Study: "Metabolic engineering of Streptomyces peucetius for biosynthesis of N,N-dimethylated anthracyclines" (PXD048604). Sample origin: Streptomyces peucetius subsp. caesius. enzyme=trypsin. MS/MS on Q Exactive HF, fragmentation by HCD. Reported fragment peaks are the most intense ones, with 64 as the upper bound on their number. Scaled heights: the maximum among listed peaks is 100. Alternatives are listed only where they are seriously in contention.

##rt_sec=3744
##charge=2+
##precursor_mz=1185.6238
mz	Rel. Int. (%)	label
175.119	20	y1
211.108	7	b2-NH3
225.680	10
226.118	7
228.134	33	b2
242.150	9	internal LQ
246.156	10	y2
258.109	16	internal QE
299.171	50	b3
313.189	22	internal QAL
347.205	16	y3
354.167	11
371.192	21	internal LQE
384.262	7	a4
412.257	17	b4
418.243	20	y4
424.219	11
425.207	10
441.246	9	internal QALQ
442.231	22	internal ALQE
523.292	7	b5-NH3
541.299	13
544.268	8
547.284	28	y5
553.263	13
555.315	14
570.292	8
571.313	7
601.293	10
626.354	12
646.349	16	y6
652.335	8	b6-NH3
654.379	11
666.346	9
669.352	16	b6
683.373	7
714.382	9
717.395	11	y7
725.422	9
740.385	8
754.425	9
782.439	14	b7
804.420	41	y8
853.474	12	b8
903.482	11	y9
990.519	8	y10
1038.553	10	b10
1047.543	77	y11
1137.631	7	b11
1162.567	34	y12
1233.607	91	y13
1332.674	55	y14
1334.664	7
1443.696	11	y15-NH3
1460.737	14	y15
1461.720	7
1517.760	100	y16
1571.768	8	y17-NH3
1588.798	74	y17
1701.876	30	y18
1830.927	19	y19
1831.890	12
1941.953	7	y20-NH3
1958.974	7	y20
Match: VQALQELAGQVADGSVSAVEATAR [0.99]
Monoisotopic mass: 2369.2187 Da
Mass error: +6.1 ppm
Intensity explained: 82%
Source protein: DNA-binding protein (OGH68_18700, A0ABY6I8H5)
Species: Streptomyces peucetius
Observed mass: 2369.233 Da
Order taken from the database: V1-Q2